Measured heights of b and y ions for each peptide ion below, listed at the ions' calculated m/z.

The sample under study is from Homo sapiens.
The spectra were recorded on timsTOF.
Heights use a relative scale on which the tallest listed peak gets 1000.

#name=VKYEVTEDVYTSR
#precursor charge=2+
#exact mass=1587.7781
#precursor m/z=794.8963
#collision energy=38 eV
#mz,intensity,assignment
391.234,529,b3
520.277,690,b4
526.262,755,y4
619.345,310,b5
625.330,632,y5
720.393,284,b6
740.357,1000,y6
849.435,258,b7
869.400,587,y7
964.462,374,b8
970.448,793,y8
1063.531,671,b9
1069.516,342,y9
1198.559,452,y10
1361.622,465,y11
1414.674,361,b12

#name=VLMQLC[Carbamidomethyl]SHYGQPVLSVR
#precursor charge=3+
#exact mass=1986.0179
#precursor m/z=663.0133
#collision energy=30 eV
#mz,intensity,assignment
213.160,254,b2
335.716,543,y6²⁺
344.200,634,b3
361.219,358,y3
428.256,440,y8²⁺
472.259,453,b4
474.303,500,y4
573.372,371,y5
595.278,354,b10²⁺
621.833,341,y11²⁺
659.308,479,b11²⁺
670.425,461,y6
701.848,354,y12²⁺
707.834,483,b12²⁺
758.390,931,y13²⁺
798.483,362,y7
813.910,384,b14²⁺
822.420,246,y14²⁺
855.505,1000,y8
887.940,297,y15²⁺
944.482,440,y16²⁺
969.464,147,b8
1018.568,224,y9
1317.608,203,b11

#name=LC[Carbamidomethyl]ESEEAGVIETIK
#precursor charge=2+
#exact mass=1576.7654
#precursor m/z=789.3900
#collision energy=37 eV
#mz,intensity,assignment
361.245,450,y3
403.165,608,b3
490.287,1000,y4
603.371,783,y5
619.239,708,b5
702.440,542,y6
748.282,325,b6
759.461,658,y7
819.319,450,b7
830.498,483,y8
959.541,767,y9
1088.583,492,y10
1175.615,500,y11
1217.535,408,b11
1304.658,742,y12
1318.583,400,b12

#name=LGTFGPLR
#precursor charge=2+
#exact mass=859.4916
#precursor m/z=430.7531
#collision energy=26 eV
#mz,intensity,assignment
272.160,610,b3
288.203,136,y2
385.256,217,y3
442.277,309,y4
589.346,261,y5
690.393,364,y6
747.415,1000,y7

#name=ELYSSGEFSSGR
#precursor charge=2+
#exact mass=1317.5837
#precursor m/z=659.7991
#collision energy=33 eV
#mz,intensity,assignment
243.134,330,b2
319.172,654,y3
406.197,266,b3
406.204,410,y4
493.229,410,b4
553.273,436,y5
580.261,580,b5
637.283,292,b6
682.315,431,y6
739.337,654,y7
766.325,495,b7
826.369,1000,y8
913.394,479,b8
913.401,426,y9
1000.426,266,b9
1076.464,319,y10